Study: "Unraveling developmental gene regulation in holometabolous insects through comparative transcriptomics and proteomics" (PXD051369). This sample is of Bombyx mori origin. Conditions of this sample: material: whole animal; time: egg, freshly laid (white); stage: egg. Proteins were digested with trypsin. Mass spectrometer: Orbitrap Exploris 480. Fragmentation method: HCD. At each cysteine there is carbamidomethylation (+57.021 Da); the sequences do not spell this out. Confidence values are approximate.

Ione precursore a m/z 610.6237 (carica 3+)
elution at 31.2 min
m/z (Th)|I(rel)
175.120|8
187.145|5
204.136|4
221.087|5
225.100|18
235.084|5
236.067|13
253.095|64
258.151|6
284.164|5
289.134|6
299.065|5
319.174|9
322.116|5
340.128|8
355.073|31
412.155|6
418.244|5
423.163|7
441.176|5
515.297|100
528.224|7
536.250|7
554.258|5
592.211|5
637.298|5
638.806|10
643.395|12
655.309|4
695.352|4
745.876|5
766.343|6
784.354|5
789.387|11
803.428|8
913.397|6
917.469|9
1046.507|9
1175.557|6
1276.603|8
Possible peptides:
  DHSTLTEENCKPVGSR	0.99
Bonds covered: 13 of 15 | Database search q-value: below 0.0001 | Residues whose order the peaks leave open: D1-H2, G14-S15
Matched peaks: 175.120 (y1) | 319.174 (y3) | 418.244 (y4) | 515.297 (y5) | 258.151 (y5(2+)) | 643.395 (y6) | 803.428 (y7) | 917.469 (y8) | 1046.507 (y9) | 1175.557 (y10) | 1276.603 (y11) | 638.806 (y11(2+)) | 695.352 (y12(2+)) | 745.876 (y13(2+)) | 789.387 (y14(2+)) | 253.095 (b2) | 340.128 (b3) | 441.176 (b4) | 554.258 (b5) | 655.309 (b6) | 784.354 (b7) | 913.397 (b8) | 235.084 (b2-H2O) | 322.116 (b3-H2O) | 423.163 (b4-H2O) | 536.250 (b5-H2O) | 637.298 (b6-H2O) | 766.343 (b7-H2O) | 225.100 (a2) | 289.134 (internal CK)